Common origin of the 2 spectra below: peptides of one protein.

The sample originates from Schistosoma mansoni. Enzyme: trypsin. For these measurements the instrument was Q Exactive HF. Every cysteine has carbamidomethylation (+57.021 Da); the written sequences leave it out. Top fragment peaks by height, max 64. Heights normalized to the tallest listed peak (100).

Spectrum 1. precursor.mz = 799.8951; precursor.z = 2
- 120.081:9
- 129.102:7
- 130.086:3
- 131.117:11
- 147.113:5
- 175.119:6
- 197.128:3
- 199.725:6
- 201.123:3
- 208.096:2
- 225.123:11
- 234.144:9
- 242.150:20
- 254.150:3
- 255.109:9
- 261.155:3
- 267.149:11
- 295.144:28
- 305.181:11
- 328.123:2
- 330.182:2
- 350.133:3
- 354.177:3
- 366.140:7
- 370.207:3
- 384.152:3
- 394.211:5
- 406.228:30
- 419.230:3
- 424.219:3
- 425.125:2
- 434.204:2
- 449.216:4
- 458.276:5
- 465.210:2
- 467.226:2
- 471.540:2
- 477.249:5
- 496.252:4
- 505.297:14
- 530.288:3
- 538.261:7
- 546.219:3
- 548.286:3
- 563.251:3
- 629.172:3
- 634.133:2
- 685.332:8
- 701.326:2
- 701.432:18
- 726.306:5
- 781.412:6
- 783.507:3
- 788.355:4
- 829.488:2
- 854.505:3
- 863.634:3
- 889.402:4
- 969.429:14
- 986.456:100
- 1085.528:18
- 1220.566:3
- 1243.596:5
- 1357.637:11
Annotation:
y1 +K: 147.113
y2 +N: 261.155
y3 +Y: 424.219
y4 +N: 538.261
y5 +Y: 701.326
y6 +S: 788.355
y7 +T: 889.402
y8 +P: 986.456
y9 +V: 1085.528
y11 +GT: 1243.596
y12 +N: 1357.637
b2 +LQ: 242.150
y1-H2O: 129.102
y1-NH3: 130.086
y8-NH3: 969.429
b2-NH3: 225.123
b5-H2O: 496.252
int(VP): 197.128
int(TV): 201.123
int(PTSYNY): 726.306
Proposed peptide: LQNGTVPTSYNYNK 0.99

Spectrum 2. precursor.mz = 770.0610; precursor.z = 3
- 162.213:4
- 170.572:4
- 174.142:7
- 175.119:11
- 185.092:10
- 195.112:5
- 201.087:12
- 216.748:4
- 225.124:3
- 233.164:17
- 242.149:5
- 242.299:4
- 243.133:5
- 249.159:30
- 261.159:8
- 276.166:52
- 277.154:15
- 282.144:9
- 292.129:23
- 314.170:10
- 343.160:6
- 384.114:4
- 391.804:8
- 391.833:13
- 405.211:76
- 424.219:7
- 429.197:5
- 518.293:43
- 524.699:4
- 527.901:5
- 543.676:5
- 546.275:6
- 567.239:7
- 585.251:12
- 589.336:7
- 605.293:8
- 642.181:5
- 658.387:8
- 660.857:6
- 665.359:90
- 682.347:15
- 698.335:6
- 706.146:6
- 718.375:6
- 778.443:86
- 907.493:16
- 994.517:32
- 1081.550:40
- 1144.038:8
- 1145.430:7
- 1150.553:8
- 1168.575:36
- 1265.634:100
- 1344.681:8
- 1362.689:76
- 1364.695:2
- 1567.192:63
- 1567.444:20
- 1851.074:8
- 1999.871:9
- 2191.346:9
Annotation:
y1 +R: 175.119
y2 +T: 276.166
y5 +FLE: 665.359
y6 +I: 778.443
y7 +E: 907.493
y8 +S: 994.517
y9 +S: 1081.550
y10 +S: 1168.575
y11 +P: 1265.634
y12 +P: 1362.689
b2 +IY: 277.154
b3 +Q: 405.211
b4 +L: 518.293
b5 +A: 589.336
b6 +E: 718.375
y12-H2O: 1344.681
a2: 249.159
int(PS): 185.092
int(PP): 195.112
int(AE): 201.087
int(EL-H2O): 225.124
int(IF-CO): 233.164
int(QL): 242.149
int(EL): 243.133
int(IF): 261.159
int(PPS): 282.144
int(YQ): 292.129
int(LAE): 314.170
int(AELD): 429.197
int(PPSSSE): 585.251
Proposed peptide: IYQLAELDPPSSSEIFLETR 0.99

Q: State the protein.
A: Rab GTPase domain-containing protein (A0A3Q0KDD7).

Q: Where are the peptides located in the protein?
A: IYQLAELDPPSSSEIFLETR (168-187), LQNGTVPTSYNYNK (288-301).

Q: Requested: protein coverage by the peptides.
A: 34 of 396 residues; coverage 9%.